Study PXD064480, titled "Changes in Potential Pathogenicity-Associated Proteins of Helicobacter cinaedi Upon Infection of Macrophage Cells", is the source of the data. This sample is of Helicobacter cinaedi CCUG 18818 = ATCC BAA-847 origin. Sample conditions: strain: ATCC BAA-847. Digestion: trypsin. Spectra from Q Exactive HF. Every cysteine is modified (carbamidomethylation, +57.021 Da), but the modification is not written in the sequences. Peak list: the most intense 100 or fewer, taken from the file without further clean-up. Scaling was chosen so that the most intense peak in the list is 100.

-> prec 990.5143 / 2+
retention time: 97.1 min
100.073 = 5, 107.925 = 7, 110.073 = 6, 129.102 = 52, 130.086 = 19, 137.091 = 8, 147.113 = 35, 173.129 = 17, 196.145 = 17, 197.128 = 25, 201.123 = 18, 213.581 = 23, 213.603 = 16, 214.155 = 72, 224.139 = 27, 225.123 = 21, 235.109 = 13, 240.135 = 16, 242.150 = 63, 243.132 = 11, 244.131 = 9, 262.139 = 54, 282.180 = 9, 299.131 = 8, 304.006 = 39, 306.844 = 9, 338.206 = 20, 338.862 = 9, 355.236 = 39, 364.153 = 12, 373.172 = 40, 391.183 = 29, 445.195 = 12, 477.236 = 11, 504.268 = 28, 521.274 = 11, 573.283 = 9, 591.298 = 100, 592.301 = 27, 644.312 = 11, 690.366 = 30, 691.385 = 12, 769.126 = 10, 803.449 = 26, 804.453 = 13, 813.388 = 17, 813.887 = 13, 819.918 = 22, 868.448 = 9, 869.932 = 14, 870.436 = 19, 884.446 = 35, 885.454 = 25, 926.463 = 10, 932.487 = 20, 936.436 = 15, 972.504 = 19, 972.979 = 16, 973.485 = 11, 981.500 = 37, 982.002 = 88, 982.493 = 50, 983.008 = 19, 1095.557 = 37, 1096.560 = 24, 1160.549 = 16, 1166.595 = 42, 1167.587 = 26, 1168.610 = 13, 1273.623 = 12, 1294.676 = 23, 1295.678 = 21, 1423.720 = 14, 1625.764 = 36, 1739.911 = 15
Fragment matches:
m/z 147.113: y(1)
m/z 262.139: y(2)
m/z 391.183: y(3)
m/z 504.268: y(4)
m/z 591.298: y(5)
m/z 690.366: y(6)
m/z 803.449: y(7)
m/z 932.487: y(8)
m/z 1095.557: y(9)
m/z 1166.595: y(10)
m/z 1294.676: y(11)
m/z 1423.720: y(12)
m/z 1625.764: y(14)
m/z 813.388: y(14)(2+)
m/z 869.932: y(15)(2+)
m/z 242.150: b(2)
m/z 355.236: b(3)
m/z 129.102: y(1)-18
m/z 130.086: y(1)-17
m/z 244.131: y(2)-18
m/z 373.172: y(3)-18
m/z 573.283: y(5)-18
m/z 224.139: b(2)-18
m/z 225.123: b(2)-17
m/z 338.206: b(3)-17
m/z 868.448: b(8)-17
m/z 1160.549: b(10)-17
m/z 1273.623: b(11)-17
m/z 214.155: a(2)
m/z 981.500: p-18(2+)
m/z 982.002: p-17(2+)
m/z 173.129: int(LS-28)
m/z 201.123: int(LS)
m/z 235.109: int(AY)
m/z 243.132: int(EI)
m/z 445.195: int(LSDE)
m/z 477.236: int(AYEI)
m/z 592.301: y(5) iso1
m/z 804.453: y(7) iso1
m/z 813.887: y(14)(2+) iso1
m/z 870.436: y(15)(2+) iso1
m/z 1096.560: y(9) iso1
m/z 1295.678: y(11) iso1
Suggested sequence: QLLSDEKAYEIVSLEDK
Match confidence: almost certain, 99%
Other possibilities: none in contention
Modified residues: none | Formula: C87H142N20O32 | Monoisotopic mass: 1979.0099 Da | Explained intensity: 70% | Backbone bonds with an ion: 14 of 16 | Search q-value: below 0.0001 | Source protein: UDP-3-O-acyl-N-acetylglucosamine deacetylase (lpxC, A0AAI8QG40) | Residues: 268-284 | Taxon: Helicobacter cinaedi | Stretches of unproven order: Q1-L2, S4-D5